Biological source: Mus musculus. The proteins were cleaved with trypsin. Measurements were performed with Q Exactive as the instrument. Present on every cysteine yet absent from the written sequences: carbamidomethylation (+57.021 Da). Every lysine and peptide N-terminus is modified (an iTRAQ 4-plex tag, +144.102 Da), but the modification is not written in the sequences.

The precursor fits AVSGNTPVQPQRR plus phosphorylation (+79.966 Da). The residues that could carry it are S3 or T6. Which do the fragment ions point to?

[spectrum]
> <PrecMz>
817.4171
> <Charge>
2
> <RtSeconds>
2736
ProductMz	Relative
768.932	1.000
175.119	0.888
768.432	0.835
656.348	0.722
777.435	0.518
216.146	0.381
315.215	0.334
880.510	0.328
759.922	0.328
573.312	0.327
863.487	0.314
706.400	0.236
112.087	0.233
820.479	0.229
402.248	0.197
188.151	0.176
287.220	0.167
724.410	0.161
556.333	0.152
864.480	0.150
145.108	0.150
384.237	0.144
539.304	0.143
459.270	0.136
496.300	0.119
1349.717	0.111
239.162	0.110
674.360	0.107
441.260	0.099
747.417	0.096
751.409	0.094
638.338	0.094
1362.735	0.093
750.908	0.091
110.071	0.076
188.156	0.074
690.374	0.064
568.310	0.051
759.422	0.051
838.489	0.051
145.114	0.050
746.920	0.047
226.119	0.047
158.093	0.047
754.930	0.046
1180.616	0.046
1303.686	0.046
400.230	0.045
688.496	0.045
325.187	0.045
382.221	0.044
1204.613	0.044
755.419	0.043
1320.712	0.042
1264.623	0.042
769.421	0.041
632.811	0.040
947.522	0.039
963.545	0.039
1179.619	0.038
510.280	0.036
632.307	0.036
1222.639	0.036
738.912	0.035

Checked against b3+ at 402.248 and b5+ at 573.312: T6 fits, no fit for S3. Modification site T6, peptide AVSGNT[Phospho]PVQPQRR.

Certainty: confident, 99%
Peak assignments:
mz,ion
175.119,y1+
556.333,y4+
880.510,y7+
216.146,b1+
315.215,b2+
402.248,b3+
459.270,b4+
573.312,b5+
158.093,y1-NH3+
539.304,y4-NH3+
863.487,y7-NH3+
963.545,y8-H3PO4+
1320.712,y12-H3PO4+
384.237,b3-H2O+
441.260,b4-H2O+
656.348,b6-H3PO4+
188.151,a1+
287.220,a2+
768.432,precursor-H3PO4++
226.119,int(QP)
325.187,int(PVQ)
382.221,int(PQR)
510.280,int(QPQR)
706.400,int(PVQPQR)
112.087,immonium R-NH3
145.108,whole tag
768.932,precursor-H3PO4++ isotope